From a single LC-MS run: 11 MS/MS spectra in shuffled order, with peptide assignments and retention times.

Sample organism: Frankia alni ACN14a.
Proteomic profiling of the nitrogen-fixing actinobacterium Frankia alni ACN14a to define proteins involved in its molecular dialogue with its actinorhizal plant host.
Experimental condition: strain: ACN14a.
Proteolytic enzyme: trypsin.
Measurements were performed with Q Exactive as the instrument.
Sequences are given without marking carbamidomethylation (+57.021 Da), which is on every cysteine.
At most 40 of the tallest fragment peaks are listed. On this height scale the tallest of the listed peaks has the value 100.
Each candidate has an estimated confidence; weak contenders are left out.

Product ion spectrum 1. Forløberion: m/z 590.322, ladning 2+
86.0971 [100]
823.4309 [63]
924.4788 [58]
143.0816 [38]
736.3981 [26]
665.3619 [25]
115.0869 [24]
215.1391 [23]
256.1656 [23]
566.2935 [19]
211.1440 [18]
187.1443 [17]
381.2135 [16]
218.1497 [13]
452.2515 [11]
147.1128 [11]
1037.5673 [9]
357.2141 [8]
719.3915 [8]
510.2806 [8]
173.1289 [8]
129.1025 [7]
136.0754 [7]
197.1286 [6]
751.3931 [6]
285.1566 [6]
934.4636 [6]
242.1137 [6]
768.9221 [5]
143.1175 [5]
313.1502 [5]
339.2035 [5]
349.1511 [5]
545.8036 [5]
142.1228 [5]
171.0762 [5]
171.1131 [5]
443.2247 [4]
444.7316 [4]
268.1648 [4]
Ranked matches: {"AALTSAVNAYAK": "99%"}
Peak assignments:
86.0971 [100] = imm L/I
823.4309 [63] = y8
924.4788 [58] = y9
143.0816 [38] = b2
736.3981 [26] = y7
665.3619 [25] = y6
115.0869 [24] = a2
215.1391 [23] = internal LT
256.1656 [23] = b3
566.2935 [19] = y5
211.1440 [18] = unassigned
187.1443 [17] = internal LT-CO
381.2135 [16] = y3
218.1497 [13] = y2
452.2515 [11] = y4
147.1128 [11] = y1
1037.5673 [9] = y10
357.2141 [8] = b4
719.3915 [8] = unassigned
510.2806 [8] = y10-H2O++
173.1289 [8] = unassigned
129.1025 [7] = y1-H2O
136.0754 [7] = imm Y
197.1286 [6] = internal LT-H2O
751.3931 [6] = unassigned
285.1566 [6] = internal AVN
934.4636 [6] = unassigned
242.1137 [6] = unassigned
768.9221 [5] = unassigned
143.1175 [5] = internal AV-CO
313.1502 [5] = unassigned
339.2035 [5] = b4-H2O
349.1511 [5] = internal NAY
545.8036 [5] = y11-H2O++
142.1228 [5] = unassigned
171.0762 [5] = unassigned
171.1131 [5] = internal AV
443.2247 [4] = unassigned
444.7316 [4] = unassigned
268.1648 [4] = unassigned
Eluted at 34.0 min

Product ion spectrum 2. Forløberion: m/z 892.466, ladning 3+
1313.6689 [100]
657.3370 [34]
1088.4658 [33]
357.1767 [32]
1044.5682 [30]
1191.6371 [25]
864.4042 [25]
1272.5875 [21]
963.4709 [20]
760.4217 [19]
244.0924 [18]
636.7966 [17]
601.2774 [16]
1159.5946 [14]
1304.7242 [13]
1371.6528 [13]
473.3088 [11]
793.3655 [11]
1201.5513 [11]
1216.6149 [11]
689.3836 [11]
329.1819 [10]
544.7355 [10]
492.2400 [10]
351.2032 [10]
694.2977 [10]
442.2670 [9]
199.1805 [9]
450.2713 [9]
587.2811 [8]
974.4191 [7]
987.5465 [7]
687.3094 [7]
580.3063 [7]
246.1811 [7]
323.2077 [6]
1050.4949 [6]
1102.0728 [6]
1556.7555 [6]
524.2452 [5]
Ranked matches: {"SVEHAYSAEGGLAVLFGNLATDGAVVK": "90%"}
Peak assignments:
1313.6689 [100] = unassigned
657.3370 [34] = unassigned
1088.4658 [33] = b11
357.1767 [32] = internal EGGL
1044.5682 [30] = y11
1191.6371 [25] = y12
864.4042 [25] = unassigned
1272.5875 [21] = b13
963.4709 [20] = unassigned
760.4217 [19] = y8
244.0924 [18] = internal EGG
636.7966 [17] = b13++
601.2774 [16] = b12++
1159.5946 [14] = unassigned
1304.7242 [13] = y13
1371.6528 [13] = b14
473.3088 [11] = y5
793.3655 [11] = unassigned
1201.5513 [11] = b12
1216.6149 [11] = unassigned
689.3836 [11] = y7
329.1819 [10] = unassigned
544.7355 [10] = b11++
492.2400 [10] = unassigned
351.2032 [10] = unassigned
694.2977 [10] = unassigned
442.2670 [9] = unassigned
199.1805 [9] = unassigned
450.2713 [9] = unassigned
587.2811 [8] = unassigned
974.4191 [7] = b9
987.5465 [7] = y10
687.3094 [7] = b6
580.3063 [7] = unassigned
246.1811 [7] = y2
323.2077 [6] = unassigned
1050.4949 [6] = unassigned
1102.0728 [6] = unassigned
1556.7555 [6] = unassigned
524.2452 [5] = b5
Eluted at 57.8 min

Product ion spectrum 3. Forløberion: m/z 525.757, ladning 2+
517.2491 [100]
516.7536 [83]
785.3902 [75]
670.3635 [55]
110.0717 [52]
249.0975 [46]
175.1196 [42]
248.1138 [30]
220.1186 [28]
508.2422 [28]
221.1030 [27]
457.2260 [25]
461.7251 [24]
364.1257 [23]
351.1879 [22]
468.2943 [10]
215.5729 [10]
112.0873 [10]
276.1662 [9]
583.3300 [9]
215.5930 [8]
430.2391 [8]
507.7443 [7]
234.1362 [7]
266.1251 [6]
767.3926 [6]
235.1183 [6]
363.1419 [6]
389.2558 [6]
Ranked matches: {"QHDSGHLTR": "99%"}
Peak assignments:
517.2491 [100] = parent-NH3++
516.7536 [83] = parent-H2O++
785.3902 [75] = y7
670.3635 [55] = y6
110.0717 [52] = imm H
249.0975 [46] = b2-NH3
175.1196 [42] = y1
248.1138 [30] = b2-H2O
220.1186 [28] = unassigned
508.2422 [28] = unassigned
221.1030 [27] = unassigned
457.2260 [25] = unassigned
461.7251 [24] = y8++
364.1257 [23] = b3-NH3
351.1879 [22] = unassigned
468.2943 [10] = unassigned
215.5729 [10] = unassigned
112.0873 [10] = imm R-NH3
276.1662 [9] = y2
583.3300 [9] = y5
215.5930 [8] = unassigned
430.2391 [8] = unassigned
507.7443 [7] = unassigned
234.1362 [7] = unassigned
266.1251 [6] = b2
767.3926 [6] = unassigned
235.1183 [6] = unassigned
363.1419 [6] = b3-H2O
389.2558 [6] = y3
Eluted at 3.9 min

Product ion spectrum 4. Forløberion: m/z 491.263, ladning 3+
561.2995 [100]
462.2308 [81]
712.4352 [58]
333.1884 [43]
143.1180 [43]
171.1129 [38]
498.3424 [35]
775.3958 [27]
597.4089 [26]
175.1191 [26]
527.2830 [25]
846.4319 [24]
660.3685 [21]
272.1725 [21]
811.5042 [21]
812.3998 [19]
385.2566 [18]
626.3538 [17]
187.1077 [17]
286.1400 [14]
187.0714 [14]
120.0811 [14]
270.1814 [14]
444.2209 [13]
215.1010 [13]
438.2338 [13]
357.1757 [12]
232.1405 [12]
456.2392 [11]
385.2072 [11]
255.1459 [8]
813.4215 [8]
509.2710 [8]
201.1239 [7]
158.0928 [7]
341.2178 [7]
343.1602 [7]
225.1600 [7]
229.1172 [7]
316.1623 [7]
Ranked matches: {"LGVADAVADVVETGR": "99%"}
Peak assignments:
561.2995 [100] = y5
462.2308 [81] = y4
712.4352 [58] = unassigned
333.1884 [43] = y3
143.1180 [43] = a2
171.1129 [38] = b2
498.3424 [35] = unassigned
775.3958 [27] = y7
597.4089 [26] = unassigned
175.1191 [26] = y1
527.2830 [25] = b6
846.4319 [24] = y8
660.3685 [21] = y6
272.1725 [21] = unassigned
811.5042 [21] = unassigned
812.3998 [19] = unassigned
385.2566 [18] = unassigned
626.3538 [17] = b7
187.1077 [17] = internal DV-CO
286.1400 [14] = internal VAD
187.0714 [14] = internal AD
120.0811 [14] = unassigned
270.1814 [14] = b3
444.2209 [13] = y4-H2O
215.1010 [13] = internal DV
438.2338 [13] = b5-H2O
357.1757 [12] = internal VADA
232.1405 [12] = y2
456.2392 [11] = unassigned
385.2072 [11] = unassigned
255.1459 [8] = unassigned
813.4215 [8] = unassigned
509.2710 [8] = b6-H2O
201.1239 [7] = internal VE-CO
158.0928 [7] = y1-NH3
341.2178 [7] = b4
343.1602 [7] = internal GVAD
225.1600 [7] = unassigned
229.1172 [7] = internal VE
316.1623 [7] = y3-NH3
Probably mixed in: GLVDVLIPR [z=2] - 272.1725 y2 | 385.2072 b4 | 385.2566 y3 | 498.3424 y4 | 597.4089 y5 | 712.4352 y6 | 811.5042 y7
Eluted at 55.5 min

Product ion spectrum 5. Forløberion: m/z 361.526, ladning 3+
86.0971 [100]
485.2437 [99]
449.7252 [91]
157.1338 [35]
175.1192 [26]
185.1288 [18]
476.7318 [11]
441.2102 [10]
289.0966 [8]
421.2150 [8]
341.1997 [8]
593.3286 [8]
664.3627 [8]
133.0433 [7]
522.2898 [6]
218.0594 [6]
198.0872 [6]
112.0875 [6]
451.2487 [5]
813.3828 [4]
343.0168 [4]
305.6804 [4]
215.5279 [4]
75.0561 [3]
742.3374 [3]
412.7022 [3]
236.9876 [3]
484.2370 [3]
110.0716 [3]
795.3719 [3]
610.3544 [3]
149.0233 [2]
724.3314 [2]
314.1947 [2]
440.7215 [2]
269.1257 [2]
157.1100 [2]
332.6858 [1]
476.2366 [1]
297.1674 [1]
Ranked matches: {"LAGCAAAHRR": "99%"}
Peak assignments:
86.0971 [100] = imm L/I
485.2437 [99] = y9++
449.7252 [91] = y8++
157.1338 [35] = a2
175.1192 [26] = y1
185.1288 [18] = b2
476.7318 [11] = y9-NH3++
441.2102 [10] = y8-NH3++
289.0966 [8] = internal AGC
421.2150 [8] = y7++
341.1997 [8] = y6++
593.3286 [8] = y5-NH3
664.3627 [8] = y6-NH3
133.0433 [7] = imm C(cam)
522.2898 [6] = y4-NH3
218.0594 [6] = internal GC
198.0872 [6] = unassigned
112.0875 [6] = imm R-NH3
451.2487 [5] = y3-NH3
813.3828 [4] = unassigned
343.0168 [4] = unassigned
305.6804 [4] = y5++
215.5279 [4] = unassigned
75.0561 [3] = unassigned
742.3374 [3] = unassigned
412.7022 [3] = y7-NH3++
236.9876 [3] = unassigned
484.2370 [3] = unassigned
110.0716 [3] = imm H
795.3719 [3] = unassigned
610.3544 [3] = y5
149.0233 [2] = unassigned
724.3314 [2] = unassigned
314.1947 [2] = y2-NH3
440.7215 [2] = unassigned
269.1257 [2] = unassigned
157.1100 [2] = y1-H2O
332.6858 [1] = y6-NH3++
476.2366 [1] = unassigned
297.1674 [1] = y5-NH3++
Eluted at 4.7 min

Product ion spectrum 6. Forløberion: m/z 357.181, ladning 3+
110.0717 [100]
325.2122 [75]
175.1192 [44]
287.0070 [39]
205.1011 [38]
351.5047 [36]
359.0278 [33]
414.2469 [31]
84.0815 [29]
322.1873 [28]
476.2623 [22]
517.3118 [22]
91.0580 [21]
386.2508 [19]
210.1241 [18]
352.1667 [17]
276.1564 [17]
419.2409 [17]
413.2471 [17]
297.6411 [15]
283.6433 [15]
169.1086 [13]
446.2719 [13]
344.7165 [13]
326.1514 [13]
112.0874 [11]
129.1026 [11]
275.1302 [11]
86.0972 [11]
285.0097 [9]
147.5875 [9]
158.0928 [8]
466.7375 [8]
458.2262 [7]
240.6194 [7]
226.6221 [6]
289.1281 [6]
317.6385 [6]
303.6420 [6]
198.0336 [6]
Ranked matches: {"HRDANGPFR": "99%"}
Peak assignments:
110.0717 [100] = imm H
325.2122 [75] = unassigned
175.1192 [44] = y1
287.0070 [39] = unassigned
205.1011 [38] = b3++
351.5047 [36] = parent-NH3+++
359.0278 [33] = unassigned
414.2469 [31] = unassigned
84.0815 [29] = unassigned
322.1873 [28] = y2
476.2623 [22] = y4
517.3118 [22] = unassigned
91.0580 [21] = unassigned
386.2508 [19] = unassigned
210.1241 [18] = y3++
352.1667 [17] = unassigned
276.1564 [17] = b2-H2O
419.2409 [17] = y3
413.2471 [17] = unassigned
297.6411 [15] = b5++
283.6433 [15] = unassigned
169.1086 [13] = unassigned
446.2719 [13] = unassigned
344.7165 [13] = unassigned
326.1514 [13] = b6++
112.0874 [11] = imm R-NH3
129.1026 [11] = unassigned
275.1302 [11] = unassigned
86.0972 [11] = unassigned
285.0097 [9] = unassigned
147.5875 [9] = b2++
158.0928 [8] = y1-NH3
466.7375 [8] = y8++
458.2262 [7] = y8-NH3++
240.6194 [7] = b4++
226.6221 [6] = unassigned
289.1281 [6] = b5-NH3++
317.6385 [6] = b6-NH3++
303.6420 [6] = unassigned
198.0336 [6] = unassigned
Eluted at 9.6 min

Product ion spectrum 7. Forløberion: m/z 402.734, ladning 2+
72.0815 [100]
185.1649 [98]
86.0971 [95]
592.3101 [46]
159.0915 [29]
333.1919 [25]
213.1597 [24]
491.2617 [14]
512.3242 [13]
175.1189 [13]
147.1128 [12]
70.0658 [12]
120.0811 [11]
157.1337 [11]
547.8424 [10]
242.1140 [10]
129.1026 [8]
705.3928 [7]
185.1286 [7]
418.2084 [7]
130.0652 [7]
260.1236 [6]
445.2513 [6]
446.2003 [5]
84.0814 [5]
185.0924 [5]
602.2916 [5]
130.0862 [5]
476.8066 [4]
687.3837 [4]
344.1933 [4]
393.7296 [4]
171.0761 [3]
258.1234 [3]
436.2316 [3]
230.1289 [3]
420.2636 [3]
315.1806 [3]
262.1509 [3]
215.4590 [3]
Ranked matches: {"VLTSAWK": "99%"}
Peak assignments:
72.0815 [100] = imm V
185.1649 [98] = a2
86.0971 [95] = imm L/I
592.3101 [46] = y5
159.0915 [29] = imm W
333.1919 [25] = y2
213.1597 [24] = b2
491.2617 [14] = y4
512.3242 [13] = unassigned
175.1189 [13] = unassigned
147.1128 [12] = y1
70.0658 [12] = unassigned
120.0811 [11] = unassigned
157.1337 [11] = unassigned
547.8424 [10] = unassigned
242.1140 [10] = internal TSA-H2O
129.1026 [8] = y1-H2O
705.3928 [7] = y6
185.1286 [7] = unassigned
418.2084 [7] = unassigned
130.0652 [7] = unassigned
260.1236 [6] = internal TSA
445.2513 [6] = unassigned
446.2003 [5] = internal TSAW
84.0814 [5] = imm K-NH3
185.0924 [5] = unassigned
602.2916 [5] = unassigned
130.0862 [5] = y1-NH3
476.8066 [4] = unassigned
687.3837 [4] = y6-H2O
344.1933 [4] = y6-H2O++
393.7296 [4] = parent-H2O++
171.0761 [3] = unassigned
258.1234 [3] = internal AW
436.2316 [3] = unassigned
230.1289 [3] = internal AW-CO
420.2636 [3] = unassigned
315.1806 [3] = y2-H2O
262.1509 [3] = unassigned
215.4590 [3] = unassigned
Eluted at 29.9 min

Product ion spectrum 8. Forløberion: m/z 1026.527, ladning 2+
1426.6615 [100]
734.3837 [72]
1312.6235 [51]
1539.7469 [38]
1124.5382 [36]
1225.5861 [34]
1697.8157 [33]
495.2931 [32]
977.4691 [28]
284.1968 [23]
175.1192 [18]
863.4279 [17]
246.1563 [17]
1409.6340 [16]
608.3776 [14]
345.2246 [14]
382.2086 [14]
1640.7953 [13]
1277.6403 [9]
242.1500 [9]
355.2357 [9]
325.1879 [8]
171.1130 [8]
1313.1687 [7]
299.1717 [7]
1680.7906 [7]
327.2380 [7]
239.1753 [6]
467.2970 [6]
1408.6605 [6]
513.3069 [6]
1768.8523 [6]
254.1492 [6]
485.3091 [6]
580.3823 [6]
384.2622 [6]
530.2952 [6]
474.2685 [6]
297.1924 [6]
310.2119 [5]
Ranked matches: {"LGLAGTINSTFNEPYEVAR": "99%"}
Peak assignments:
1426.6615 [100] = y12
734.3837 [72] = y6
1312.6235 [51] = y11
1539.7469 [38] = y13
1124.5382 [36] = y9
1225.5861 [34] = y10
1697.8157 [33] = y15
495.2931 [32] = b6-H2O
977.4691 [28] = y8
284.1968 [23] = b3
175.1192 [18] = y1
863.4279 [17] = y7
246.1563 [17] = y2
1409.6340 [16] = y12-NH3
608.3776 [14] = b7-H2O
345.2246 [14] = y3
382.2086 [14] = unassigned
1640.7953 [13] = y14
1277.6403 [9] = unassigned
242.1500 [9] = internal GLA
355.2357 [9] = b4
325.1879 [8] = unassigned
171.1130 [8] = b2
1313.1687 [7] = unassigned
299.1717 [7] = internal GLAG
1680.7906 [7] = y15-NH3
327.2380 [7] = a4
239.1753 [6] = unassigned
467.2970 [6] = unassigned
1408.6605 [6] = y12-H2O
513.3069 [6] = b6
1768.8523 [6] = y16
254.1492 [6] = unassigned
485.3091 [6] = a6
580.3823 [6] = unassigned
384.2622 [6] = unassigned
530.2952 [6] = unassigned
474.2685 [6] = y4
297.1924 [6] = unassigned
310.2119 [5] = unassigned
Eluted at 53.8 min

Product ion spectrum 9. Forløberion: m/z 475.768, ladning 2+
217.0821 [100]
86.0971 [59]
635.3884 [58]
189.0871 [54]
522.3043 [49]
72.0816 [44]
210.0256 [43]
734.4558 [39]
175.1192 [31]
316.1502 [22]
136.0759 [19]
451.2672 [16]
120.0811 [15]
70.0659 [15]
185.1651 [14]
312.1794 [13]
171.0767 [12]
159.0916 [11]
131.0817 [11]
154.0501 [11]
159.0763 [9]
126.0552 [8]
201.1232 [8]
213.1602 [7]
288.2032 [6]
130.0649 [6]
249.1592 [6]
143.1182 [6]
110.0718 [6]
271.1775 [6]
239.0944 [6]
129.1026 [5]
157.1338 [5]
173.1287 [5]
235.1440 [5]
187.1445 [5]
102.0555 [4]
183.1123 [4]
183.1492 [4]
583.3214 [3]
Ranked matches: {"SEVLAYLR": "99%"}
Peak assignments:
217.0821 [100] = b2
86.0971 [59] = imm L/I
635.3884 [58] = y5
189.0871 [54] = a2
522.3043 [49] = y4
72.0816 [44] = imm V
210.0256 [43] = unassigned
734.4558 [39] = y6
175.1192 [31] = y1
316.1502 [22] = b3
136.0759 [19] = imm Y
451.2672 [16] = y3
120.0811 [15] = unassigned
70.0659 [15] = unassigned
185.1651 [14] = internal VL-CO
312.1794 [13] = unassigned
171.0767 [12] = unassigned
159.0916 [11] = unassigned
131.0817 [11] = unassigned
154.0501 [11] = unassigned
159.0763 [9] = unassigned
126.0552 [8] = unassigned
201.1232 [8] = unassigned
213.1602 [7] = internal VL
288.2032 [6] = y2
130.0649 [6] = unassigned
249.1592 [6] = unassigned
143.1182 [6] = unassigned
110.0718 [6] = unassigned
271.1775 [6] = y2-NH3
239.0944 [6] = unassigned
129.1026 [5] = unassigned
157.1338 [5] = unassigned
173.1287 [5] = unassigned
235.1440 [5] = unassigned
187.1445 [5] = unassigned
102.0555 [4] = imm E
183.1123 [4] = unassigned
183.1492 [4] = unassigned
583.3214 [3] = unassigned
Eluted at 43.1 min

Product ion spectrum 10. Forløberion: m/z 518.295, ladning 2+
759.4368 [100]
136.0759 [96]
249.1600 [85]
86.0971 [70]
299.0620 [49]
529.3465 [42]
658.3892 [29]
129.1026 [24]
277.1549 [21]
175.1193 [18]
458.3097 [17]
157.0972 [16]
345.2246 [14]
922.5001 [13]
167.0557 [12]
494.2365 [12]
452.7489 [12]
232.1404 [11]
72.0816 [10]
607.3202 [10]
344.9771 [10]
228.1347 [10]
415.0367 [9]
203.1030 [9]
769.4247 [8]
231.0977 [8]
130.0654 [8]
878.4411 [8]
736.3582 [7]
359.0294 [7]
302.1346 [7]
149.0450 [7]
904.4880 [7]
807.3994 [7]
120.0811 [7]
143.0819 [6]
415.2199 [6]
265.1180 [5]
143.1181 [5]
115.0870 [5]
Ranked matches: {"LYTEALIGR": "99%"}
Peak assignments:
759.4368 [100] = y7
136.0759 [96] = imm Y
249.1600 [85] = a2
86.0971 [70] = imm L/I
299.0620 [49] = unassigned
529.3465 [42] = y5
658.3892 [29] = y6
129.1026 [24] = unassigned
277.1549 [21] = b2
175.1193 [18] = y1
458.3097 [17] = y4
157.0972 [16] = unassigned
345.2246 [14] = y3
922.5001 [13] = y8
167.0557 [12] = unassigned
494.2365 [12] = unassigned
452.7489 [12] = y8-H2O++
232.1404 [11] = y2
72.0816 [10] = unassigned
607.3202 [10] = unassigned
344.9771 [10] = unassigned
228.1347 [10] = unassigned
415.0367 [9] = unassigned
203.1030 [9] = internal TE-CO
769.4247 [8] = unassigned
231.0977 [8] = internal TE
130.0654 [8] = unassigned
878.4411 [8] = unassigned
736.3582 [7] = unassigned
359.0294 [7] = unassigned
302.1346 [7] = internal TEA
149.0450 [7] = unassigned
904.4880 [7] = y8-H2O
807.3994 [7] = unassigned
120.0811 [7] = unassigned
143.0819 [6] = unassigned
415.2199 [6] = internal TEAL
265.1180 [5] = internal YT
143.1181 [5] = unassigned
115.0870 [5] = unassigned
Probably mixed in: GVAAELGFDR [z=2] - 157.0972 b2 | 228.1347 b3 | 494.2365 y4 | 607.3202 y5 | 736.3582 y6 | 807.3994 y7 | 878.4411 y8
Eluted at 42.1 min

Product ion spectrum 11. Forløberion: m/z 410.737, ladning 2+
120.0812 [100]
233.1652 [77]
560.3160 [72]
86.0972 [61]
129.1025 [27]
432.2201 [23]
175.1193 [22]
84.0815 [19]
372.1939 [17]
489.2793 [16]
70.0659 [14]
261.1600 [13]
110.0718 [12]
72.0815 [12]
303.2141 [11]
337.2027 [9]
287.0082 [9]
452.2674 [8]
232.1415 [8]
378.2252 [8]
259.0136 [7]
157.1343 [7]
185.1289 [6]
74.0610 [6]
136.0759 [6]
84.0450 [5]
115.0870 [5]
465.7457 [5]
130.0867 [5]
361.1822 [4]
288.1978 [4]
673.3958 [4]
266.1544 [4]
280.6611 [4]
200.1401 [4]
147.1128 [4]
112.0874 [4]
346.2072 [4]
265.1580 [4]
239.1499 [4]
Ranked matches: {"FLAADRK": "99%"}
Peak assignments:
120.0812 [100] = imm F
233.1652 [77] = a2
560.3160 [72] = y5
86.0972 [61] = imm L/I
129.1025 [27] = y1-H2O
432.2201 [23] = unassigned
175.1193 [22] = unassigned
84.0815 [19] = imm K-NH3
372.1939 [17] = unassigned
489.2793 [16] = y4
70.0659 [14] = unassigned
261.1600 [13] = b2
110.0718 [12] = unassigned
72.0815 [12] = unassigned
303.2141 [11] = y2
337.2027 [9] = y6++
287.0082 [9] = unassigned
452.2674 [8] = unassigned
232.1415 [8] = unassigned
378.2252 [8] = unassigned
259.0136 [7] = unassigned
157.1343 [7] = internal LA-CO
185.1289 [6] = internal LA
74.0610 [6] = unassigned
136.0759 [6] = unassigned
84.0450 [5] = unassigned
115.0870 [5] = unassigned
465.7457 [5] = unassigned
130.0867 [5] = y1-NH3
361.1822 [4] = unassigned
288.1978 [4] = unassigned
673.3958 [4] = y6
266.1544 [4] = unassigned
280.6611 [4] = y5++
200.1401 [4] = unassigned
147.1128 [4] = y1
112.0874 [4] = imm R-NH3
346.2072 [4] = unassigned
265.1580 [4] = unassigned
239.1499 [4] = unassigned
Eluted at 12.7 min